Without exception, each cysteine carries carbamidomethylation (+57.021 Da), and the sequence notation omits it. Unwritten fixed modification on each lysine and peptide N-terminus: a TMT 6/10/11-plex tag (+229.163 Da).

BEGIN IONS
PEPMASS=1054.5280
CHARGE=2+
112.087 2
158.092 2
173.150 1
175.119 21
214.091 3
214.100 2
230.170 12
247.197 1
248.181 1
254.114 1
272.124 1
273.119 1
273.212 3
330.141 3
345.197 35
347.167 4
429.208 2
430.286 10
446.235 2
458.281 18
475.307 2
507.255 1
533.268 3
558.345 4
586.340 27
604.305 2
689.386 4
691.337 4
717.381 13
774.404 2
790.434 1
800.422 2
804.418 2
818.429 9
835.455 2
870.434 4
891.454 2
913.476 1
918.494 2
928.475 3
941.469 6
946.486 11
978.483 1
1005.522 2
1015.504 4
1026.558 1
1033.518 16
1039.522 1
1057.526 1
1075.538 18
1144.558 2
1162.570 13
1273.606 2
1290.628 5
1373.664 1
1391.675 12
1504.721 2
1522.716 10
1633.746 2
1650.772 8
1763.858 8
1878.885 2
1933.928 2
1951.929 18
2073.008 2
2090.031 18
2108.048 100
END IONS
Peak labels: 2108.05 p; 345.20 b1; 586.34 b3; 175.12 y1; 458.28 b2; 1075.54 y11; 1033.52 b7; 1162.57 y12; 717.38 b4; 1391.68 y14; 230.17 cleaved tag; 946.49 b6; 430.29 a2; 1522.72 y15; 818.43 b5; 1650.77 y16; 1763.86 y17; 1290.63 y13; 689.39 a4; 558.35 a3; 347.17 y3; 691.34 y7; 1015.50 b7-H2O; 330.14 y3-NH3; 928.48 b6-H2O; 533.27 y5; 1005.52 a7; 604.31 y6; 1633.75 y16-NH3; 1144.56 y12-H2O; 804.42 y8; 112.09 immonium R-NH3; 800.42 b5-H2O; 158.09 y1-NH3; 446.24 y4; 891.45 y9; 1273.61 y13-NH3; 429.21 y4-NH3; 1933.93 b17; 918.49 a6; 254.11 int. SPS-H2O; 790.43 a5; 978.48 y10; 273.12 y2-NH3; 272.12 int. SPS; 1373.66 y14-H2O; 1057.53 y11-H2O
What it could be:
  DIQMTQSPSSLSASVGDR: very strong, 99%
Elemental formula: C83[13C]4H147N24[15N]O33S
Calculated monoisotopic mass: 2107.0418 Da
Precursor mass error: -0.2 ppm
Neutral mass: 2107.041 Da
Order not fixed by the main ion series: G16-D17

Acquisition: Species of origin: Homo sapiens. Experimental condition: material: esophageal biopsy; multiplexed: Barrett's esophagus, paired adjacent normal and non-Barrett's control biopsies. Proteolysis was carried out with trypsin. The mass spectrometer used for acquisition was Q Exactive HF-X. Fragment peaks have been charge-reduced to 1+ wherever their charge could be determined.